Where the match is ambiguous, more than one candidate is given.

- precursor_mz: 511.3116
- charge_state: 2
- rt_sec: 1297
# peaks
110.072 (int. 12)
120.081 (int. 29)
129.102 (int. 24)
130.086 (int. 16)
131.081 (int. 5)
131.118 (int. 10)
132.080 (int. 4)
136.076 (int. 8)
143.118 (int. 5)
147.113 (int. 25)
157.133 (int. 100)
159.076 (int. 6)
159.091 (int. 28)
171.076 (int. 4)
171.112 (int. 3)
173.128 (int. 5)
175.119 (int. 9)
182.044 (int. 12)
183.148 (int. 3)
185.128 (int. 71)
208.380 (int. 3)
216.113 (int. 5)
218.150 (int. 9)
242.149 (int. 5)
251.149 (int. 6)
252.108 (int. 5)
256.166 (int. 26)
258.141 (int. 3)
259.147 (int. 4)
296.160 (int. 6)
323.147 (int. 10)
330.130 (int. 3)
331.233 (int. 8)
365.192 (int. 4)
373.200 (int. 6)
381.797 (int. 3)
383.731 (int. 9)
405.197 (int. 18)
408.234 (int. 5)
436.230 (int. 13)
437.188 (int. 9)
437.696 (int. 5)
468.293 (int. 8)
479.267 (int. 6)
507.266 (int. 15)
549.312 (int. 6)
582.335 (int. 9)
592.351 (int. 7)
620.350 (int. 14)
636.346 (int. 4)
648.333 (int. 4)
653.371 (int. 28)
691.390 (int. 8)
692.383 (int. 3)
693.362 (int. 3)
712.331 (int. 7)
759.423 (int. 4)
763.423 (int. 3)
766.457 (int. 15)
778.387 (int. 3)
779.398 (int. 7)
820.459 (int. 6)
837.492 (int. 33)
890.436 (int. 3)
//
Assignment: ALALANHLAK
Probability correct: 99%
Close rivals: n/a
Mods: none; Calculated monoisotopic mass: 1020.6080 Da; Precursor error: +0.6 ppm; Matched intensity: 61%; Backbone bonds with an ion: 8 of 9; Order not fixed by the main ion series: A1-L2
Assigned peaks: 110.072 Imm-H; 129.102 y1-H2O; 130.086 y1-NH3; 147.113 y1; 157.133 a2; 185.128 b2; 218.150 y2; 251.149 int HL; 252.108 int NH; 256.166 b3; 323.147 int ANH; 331.233 y3; 365.192 int NHL; 383.731 y7++; 436.230 int LANH; 468.293 y4; 582.335 y5; 636.346 y6-NH3; 653.371 y6; 691.390 b7; 766.457 y7; 820.459 y8-NH3; 837.492 y8

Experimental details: The peptides result from digestion with trypsin. The fragmentation method was HCD, and the measurements were made on Q Exactive.